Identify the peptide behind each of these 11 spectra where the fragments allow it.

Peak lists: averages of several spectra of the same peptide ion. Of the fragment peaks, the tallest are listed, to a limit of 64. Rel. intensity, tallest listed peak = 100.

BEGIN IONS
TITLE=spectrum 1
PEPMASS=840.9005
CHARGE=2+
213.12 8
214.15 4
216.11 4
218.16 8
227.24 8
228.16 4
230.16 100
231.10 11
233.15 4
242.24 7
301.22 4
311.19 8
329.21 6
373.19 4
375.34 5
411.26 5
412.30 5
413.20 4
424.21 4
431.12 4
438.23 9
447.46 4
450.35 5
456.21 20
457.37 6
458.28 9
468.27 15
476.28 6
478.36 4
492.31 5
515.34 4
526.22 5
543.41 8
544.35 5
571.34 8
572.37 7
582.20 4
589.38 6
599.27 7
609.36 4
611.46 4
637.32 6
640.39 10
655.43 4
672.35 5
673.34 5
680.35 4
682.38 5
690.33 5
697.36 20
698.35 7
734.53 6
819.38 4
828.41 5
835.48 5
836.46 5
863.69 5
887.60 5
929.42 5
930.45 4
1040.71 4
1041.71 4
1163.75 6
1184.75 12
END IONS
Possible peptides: {"FLNTLYTMGPSPEPN": "high"}
Identified fragments: y2-NH3 = 213.12, y2 = 230.16, a2 = 233.15, b3 = 375.34, y4-H2O = 438.23, y4 = 456.21, y4 iso1 = 457.37, b4-H2O = 458.28, b4 = 476.28, y5-NH3 = 526.22, y5 = 543.41, b5-H2O = 571.34, b5 = 589.38, y6 = 640.39, y7-NH3 = 680.35, y7 = 697.36, y7 iso1 = 698.35, b6-H2O = 734.53, y8 = 828.41, b7-H2O = 835.48, b7-NH3 = 836.46, y9 = 929.42

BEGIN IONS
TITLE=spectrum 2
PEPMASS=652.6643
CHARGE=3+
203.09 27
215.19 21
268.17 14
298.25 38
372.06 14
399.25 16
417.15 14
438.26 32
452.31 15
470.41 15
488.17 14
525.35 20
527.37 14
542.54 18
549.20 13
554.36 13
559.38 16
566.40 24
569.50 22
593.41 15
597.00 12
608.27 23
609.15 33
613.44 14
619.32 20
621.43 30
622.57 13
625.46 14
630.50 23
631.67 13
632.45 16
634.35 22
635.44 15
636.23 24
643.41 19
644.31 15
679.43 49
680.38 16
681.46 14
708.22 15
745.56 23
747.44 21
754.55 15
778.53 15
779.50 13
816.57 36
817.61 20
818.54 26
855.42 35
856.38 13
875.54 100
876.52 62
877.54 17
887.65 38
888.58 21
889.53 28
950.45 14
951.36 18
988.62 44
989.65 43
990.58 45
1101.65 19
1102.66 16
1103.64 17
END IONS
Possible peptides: {"M[Oxidation]FSNTEELLPVISFNAK": "fairly high"}
Identified fragments: y8^2+ = 438.26, y5 = 566.40, b11-H2O^2+ = 630.50, y6 = 679.43, y7 = 778.53, b7 = 855.42, b7 iso1 = 856.38, y8 = 875.54, y8 iso1 = 876.52, b8-H2O = 950.45, y9 = 988.62, y10 = 1101.65, y10 iso1 = 1102.66

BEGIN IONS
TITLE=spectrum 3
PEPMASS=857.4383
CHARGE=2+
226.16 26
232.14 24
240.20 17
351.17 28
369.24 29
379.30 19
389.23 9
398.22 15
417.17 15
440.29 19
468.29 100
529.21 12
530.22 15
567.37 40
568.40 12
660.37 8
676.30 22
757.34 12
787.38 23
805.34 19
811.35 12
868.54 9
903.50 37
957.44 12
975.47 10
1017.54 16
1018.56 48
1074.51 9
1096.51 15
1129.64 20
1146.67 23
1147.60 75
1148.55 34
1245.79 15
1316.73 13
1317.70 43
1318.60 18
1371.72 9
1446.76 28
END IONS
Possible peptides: {"PAVEAVEN[Deamidated]GDIQFVPK": "high"}
Identified fragments: y2-H2O = 226.16, a3 = 240.20, a4 = 369.24, b4-H2O = 379.30, a5 = 440.29, b5 = 468.29, b6 = 567.37, b6 iso1 = 568.40, b8 = 811.35, b9 = 868.54, y8 = 903.50, y9 = 1018.56, b11 = 1096.51, y10-H2O = 1129.64, y10 = 1147.60, y10 iso1 = 1148.55, y12 = 1317.70, y12 iso1 = 1318.60, b13 = 1371.72, y13 = 1446.76

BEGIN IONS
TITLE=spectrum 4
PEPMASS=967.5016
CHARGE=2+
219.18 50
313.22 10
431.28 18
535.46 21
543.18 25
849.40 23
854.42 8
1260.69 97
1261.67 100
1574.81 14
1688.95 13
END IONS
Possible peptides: {"FVIAENPQWWQQFLK": "fairly high"}
Identified fragments: a2 = 219.18, b4 = 431.28, y4 = 535.46, y6 = 849.40, y9 = 1260.69, y12 = 1574.81

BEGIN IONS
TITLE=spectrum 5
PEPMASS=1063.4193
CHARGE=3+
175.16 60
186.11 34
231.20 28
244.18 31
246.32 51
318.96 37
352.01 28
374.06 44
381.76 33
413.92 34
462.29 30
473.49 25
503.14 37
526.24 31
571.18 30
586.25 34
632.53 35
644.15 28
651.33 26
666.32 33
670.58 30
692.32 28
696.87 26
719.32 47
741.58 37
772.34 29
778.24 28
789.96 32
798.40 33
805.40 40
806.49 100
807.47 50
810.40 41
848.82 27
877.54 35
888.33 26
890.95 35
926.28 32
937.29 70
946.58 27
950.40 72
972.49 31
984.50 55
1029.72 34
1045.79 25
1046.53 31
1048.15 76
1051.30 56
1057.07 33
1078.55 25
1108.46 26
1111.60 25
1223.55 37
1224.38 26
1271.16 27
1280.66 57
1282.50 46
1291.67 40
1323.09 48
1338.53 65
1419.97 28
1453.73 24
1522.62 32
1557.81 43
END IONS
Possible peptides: {"NASNDGSEGMLGAGTGMDAN[Deamidated]GGN[Deamidated]GNMSSEEQAR": "low", "NASN[Deamidated]DGSEGMLGAGTGMDANGGN[Deamidated]GNMSSEEQAR": "very low", "N[Deamidated]ASNDGSEGMLGAGTGMDANGGN[Deamidated]GNMSSEEQAR": "very low"}
Identified fragments for the leading candidate: y1 = 175.16, b2 = 186.11, y2 = 246.32, y3 = 374.06, y4 = 503.14, y5 = 632.53, y6 = 719.32, y7 = 806.49, y7 iso1 = 807.47, b20^2+ = 926.28, y8 = 937.29, y9 = 1051.30, y22^2+ = 1057.07, y10 = 1108.46, y11 = 1223.55, y11 iso1 = 1224.38, y12 = 1280.66

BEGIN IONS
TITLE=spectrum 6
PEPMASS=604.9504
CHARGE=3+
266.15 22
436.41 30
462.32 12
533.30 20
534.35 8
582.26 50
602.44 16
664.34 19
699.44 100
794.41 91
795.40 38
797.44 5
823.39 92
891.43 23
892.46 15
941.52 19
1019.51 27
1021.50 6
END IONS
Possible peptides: {"IVGGHSQDPVC[Carbamidomethyl]MAAENK": "fairly high"}
Identified fragments: b6-H2O = 533.30, b6-H2O iso1 = 534.35, b8 = 794.41, b8 iso1 = 795.40, y7 = 823.39, b9 = 891.43, b9 iso1 = 892.46, y9 = 1019.51

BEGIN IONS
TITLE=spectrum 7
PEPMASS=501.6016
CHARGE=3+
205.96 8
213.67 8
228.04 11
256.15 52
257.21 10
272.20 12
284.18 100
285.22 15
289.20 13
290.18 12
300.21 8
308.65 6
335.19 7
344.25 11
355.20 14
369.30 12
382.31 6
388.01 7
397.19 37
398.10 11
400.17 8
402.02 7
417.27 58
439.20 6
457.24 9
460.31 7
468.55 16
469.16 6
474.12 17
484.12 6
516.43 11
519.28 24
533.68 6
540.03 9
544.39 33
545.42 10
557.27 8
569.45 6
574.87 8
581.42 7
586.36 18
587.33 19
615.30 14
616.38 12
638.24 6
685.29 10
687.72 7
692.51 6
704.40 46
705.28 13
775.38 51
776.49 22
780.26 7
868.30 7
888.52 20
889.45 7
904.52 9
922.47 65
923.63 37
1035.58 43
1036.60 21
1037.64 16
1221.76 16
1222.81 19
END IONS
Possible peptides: {"AIPWIFAWTQNR": "high"}
Identified fragments: y2-NH3 = 272.20, y2 = 289.20, b7^2+ or y3-NH3 = 400.17, y3 = 417.27, b5 = 581.42, y5 = 704.40, y5 iso1 = 705.28, y6 = 775.38, y6 iso1 = 776.49, y7-H2O = 904.52, y7 = 922.47, y7 iso1 = 923.63, y8 = 1035.58, y8 iso1 = 1036.60, y9 = 1221.76

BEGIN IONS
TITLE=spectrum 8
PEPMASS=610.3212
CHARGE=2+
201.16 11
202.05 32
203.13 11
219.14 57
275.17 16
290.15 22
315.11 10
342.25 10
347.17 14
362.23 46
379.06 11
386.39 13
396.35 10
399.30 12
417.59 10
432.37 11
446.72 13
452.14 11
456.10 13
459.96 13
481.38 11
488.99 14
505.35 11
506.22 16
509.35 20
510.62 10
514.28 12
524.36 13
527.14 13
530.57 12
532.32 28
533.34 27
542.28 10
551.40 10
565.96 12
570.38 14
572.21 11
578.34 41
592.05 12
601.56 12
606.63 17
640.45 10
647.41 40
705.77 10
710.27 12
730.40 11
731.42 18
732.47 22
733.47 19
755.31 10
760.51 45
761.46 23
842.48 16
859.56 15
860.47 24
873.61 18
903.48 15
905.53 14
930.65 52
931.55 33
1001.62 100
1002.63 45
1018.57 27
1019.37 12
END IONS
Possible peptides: {"AM[Oxidation]AGLIDGISQK": "high"}
Identified fragments: b2-H2O = 201.16, b2 = 219.14, y2 = 275.17, b3 = 290.15, b4 = 347.17, y3 = 362.23, a5 = 432.37, y5 = 532.32, parent-H2O^2+ = 601.56, y6 = 647.41, y7 = 760.51, y7 iso1 = 761.46, y8 = 873.61, y9 = 930.65, y9 iso1 = 931.55, y10 = 1001.62, y10 iso1 = 1002.63

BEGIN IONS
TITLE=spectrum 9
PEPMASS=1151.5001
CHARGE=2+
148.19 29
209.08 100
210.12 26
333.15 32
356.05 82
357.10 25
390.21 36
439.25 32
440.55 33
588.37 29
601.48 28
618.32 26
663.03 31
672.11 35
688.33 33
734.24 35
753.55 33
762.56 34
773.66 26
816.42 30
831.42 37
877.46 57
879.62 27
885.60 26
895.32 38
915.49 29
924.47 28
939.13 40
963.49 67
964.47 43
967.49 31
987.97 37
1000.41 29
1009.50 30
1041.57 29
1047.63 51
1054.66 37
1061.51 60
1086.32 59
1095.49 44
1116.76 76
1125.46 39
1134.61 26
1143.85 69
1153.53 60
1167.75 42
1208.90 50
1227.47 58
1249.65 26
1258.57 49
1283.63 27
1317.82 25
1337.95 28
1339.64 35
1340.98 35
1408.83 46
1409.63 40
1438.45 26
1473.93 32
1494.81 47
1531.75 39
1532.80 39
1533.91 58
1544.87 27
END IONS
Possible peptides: {"AHFSYSDSAEMLSGNSDLNEK": "fairly high"}
Identified fragments: b2 = 209.08, b3 = 356.05, b3 iso1 = 357.10, y3 = 390.21, b5-H2O = 588.37, y5 = 618.32, b8 = 895.32, y9 = 963.49, y9 iso1 = 964.47, y19^2+ = 1047.63, b10 = 1095.49, b12 = 1339.64, y14 = 1494.81

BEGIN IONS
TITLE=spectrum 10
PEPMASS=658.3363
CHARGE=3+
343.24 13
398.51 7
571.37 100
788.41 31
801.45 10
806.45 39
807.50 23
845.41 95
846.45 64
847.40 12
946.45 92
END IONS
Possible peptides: {"ILALGQMSNVTGGC[Carbamidomethyl]PDLAR": "low"}
Identified fragments: y5 = 571.37, y7 = 788.41, y8 = 845.41, y8 iso1 = 846.45, y9 = 946.45

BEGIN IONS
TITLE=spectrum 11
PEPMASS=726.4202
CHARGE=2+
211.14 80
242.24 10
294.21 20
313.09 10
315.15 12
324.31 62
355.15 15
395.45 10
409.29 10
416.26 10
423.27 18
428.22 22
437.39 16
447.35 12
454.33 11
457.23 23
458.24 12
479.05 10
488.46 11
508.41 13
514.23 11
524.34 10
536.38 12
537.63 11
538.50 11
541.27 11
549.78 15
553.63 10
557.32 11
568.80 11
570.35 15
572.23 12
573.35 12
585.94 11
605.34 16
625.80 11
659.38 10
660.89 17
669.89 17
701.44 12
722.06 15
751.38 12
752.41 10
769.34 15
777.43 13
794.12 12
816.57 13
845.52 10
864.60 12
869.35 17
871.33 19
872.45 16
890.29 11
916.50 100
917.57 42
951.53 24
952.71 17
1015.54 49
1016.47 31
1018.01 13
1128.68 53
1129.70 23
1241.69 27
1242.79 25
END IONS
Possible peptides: {"IPLLVGGTMLYFK": "high"}
Identified fragments: b2 = 211.14, y2 = 294.21, b3 = 324.31, a4 = 409.29, b4 = 437.39, y3 = 457.23, a5 or y9^2+ = 508.41, b5 = 536.38, y4 = 570.35, y12^2+ = 669.89, y5 = 701.44, b8 = 751.38, b9-H2O = 864.60, y8 = 916.50, y8 iso1 = 917.57, y9 = 1015.54, y9 iso1 = 1016.47, y10 = 1128.68, y10 iso1 = 1129.70, y11 = 1241.69, y11 iso1 = 1242.79

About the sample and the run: Source organism: Escherichia coli. Fragmentation by HCD. The fragment scans are low resolution (about ±0.5 m/z).